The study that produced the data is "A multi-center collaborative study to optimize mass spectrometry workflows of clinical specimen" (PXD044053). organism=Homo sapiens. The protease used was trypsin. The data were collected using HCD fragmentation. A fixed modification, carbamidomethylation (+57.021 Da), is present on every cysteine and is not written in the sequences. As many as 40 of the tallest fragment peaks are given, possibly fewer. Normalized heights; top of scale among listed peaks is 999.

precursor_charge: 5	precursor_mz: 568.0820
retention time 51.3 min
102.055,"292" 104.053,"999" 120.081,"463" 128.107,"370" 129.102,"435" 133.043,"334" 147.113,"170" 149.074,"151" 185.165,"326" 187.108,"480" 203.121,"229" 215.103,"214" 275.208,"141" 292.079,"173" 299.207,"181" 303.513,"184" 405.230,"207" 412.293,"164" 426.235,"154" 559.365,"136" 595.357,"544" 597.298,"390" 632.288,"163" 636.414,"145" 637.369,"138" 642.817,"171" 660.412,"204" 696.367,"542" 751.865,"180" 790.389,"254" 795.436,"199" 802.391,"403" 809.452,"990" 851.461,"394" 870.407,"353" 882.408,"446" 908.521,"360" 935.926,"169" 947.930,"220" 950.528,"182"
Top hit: no peptide assigned
Precursor neutral mass: 2835.374 Da